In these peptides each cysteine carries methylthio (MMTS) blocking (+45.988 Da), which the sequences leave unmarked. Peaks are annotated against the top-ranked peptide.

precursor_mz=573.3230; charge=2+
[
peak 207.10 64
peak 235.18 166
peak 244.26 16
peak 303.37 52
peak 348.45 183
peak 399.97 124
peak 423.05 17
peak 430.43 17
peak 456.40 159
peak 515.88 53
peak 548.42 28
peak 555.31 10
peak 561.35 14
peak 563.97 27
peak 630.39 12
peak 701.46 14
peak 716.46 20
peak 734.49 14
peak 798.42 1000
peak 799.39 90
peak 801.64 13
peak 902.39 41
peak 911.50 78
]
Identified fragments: 244.26 (y2 +PK), 798.42 (y7), 399.97 (y7^2), 911.50 (y8 +I), 456.40 (y8^2), 235.18 (b2 +AY), 348.45 (b3 +I), 716.46 (b7), 902.39 (b8 +W), 207.10 (a2), 799.39 (y7 13C)
Top hit: AYIPASLWPK
Conf.: high
Molecular formula: C57H84N12O13
Intensity explained: 88%
Backbone bonds with an ion: 4 of 9
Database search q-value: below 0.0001

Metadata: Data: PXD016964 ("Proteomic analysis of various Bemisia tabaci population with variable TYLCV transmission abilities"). Organism: Bemisia tabaci. The sample: material: whole adult insects; medium: cotton seedlings. Protein digestion was performed with trypsin. Note that the instrument was LTQ Orbitrap Velos. Fragments were measured at unit resolution, so match them within 0.5 m/z.